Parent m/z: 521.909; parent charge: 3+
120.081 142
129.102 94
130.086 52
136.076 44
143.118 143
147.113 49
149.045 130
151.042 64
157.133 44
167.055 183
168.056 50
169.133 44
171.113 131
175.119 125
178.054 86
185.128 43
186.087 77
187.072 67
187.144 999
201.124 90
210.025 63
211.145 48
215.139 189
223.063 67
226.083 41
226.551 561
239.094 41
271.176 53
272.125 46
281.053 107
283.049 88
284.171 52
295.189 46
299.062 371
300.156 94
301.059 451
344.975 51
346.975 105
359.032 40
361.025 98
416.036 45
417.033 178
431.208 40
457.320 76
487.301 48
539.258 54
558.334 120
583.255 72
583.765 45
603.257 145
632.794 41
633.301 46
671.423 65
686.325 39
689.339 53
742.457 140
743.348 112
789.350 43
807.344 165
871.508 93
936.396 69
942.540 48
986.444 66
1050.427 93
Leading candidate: TLADINEGFGDM[+15.9949]HK (0.99)
Calculated mass: 1562.7035 Da
Bonds covered: 8 of 13
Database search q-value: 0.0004
Order not shown by the fragments: T1-L2, A3-I5, G8-F9, G10-D11
Ion assignments: 147.113 -> y1+ | 284.171 -> y2+ | 431.208 -> y3+ | 603.257 -> y5+ | 807.344 -> y7+ | 936.396 -> y8+ | 1050.427 -> y9+ | 215.139 -> b2+ | 129.102 -> y1-H2O+ | 130.086 -> y1-NH3+ | 539.258 -> y5-CH4SO+ | 686.325 -> y6-CH4SO+ | 743.348 -> y7-CH4SO+ | 187.144 -> a2+ | 120.081 -> Imm-F
Likely co-fragmented peptide: VAEAIANVVR/2 at m/z 521.31, with 171.113 -> b2+ | 175.119 -> y1+ | 300.156 -> b3+ | 487.301 -> y4+ | 558.334 -> y5+ | 671.423 -> y6+ | 742.457 -> y7+ | 942.540 -> y9+

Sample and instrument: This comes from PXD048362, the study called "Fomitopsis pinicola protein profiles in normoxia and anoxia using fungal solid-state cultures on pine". Material from Fomitopsis pinicola was analysed. The enzyme used for digestion was trypsin. Instrument for these spectra: Orbitrap Exploris 480.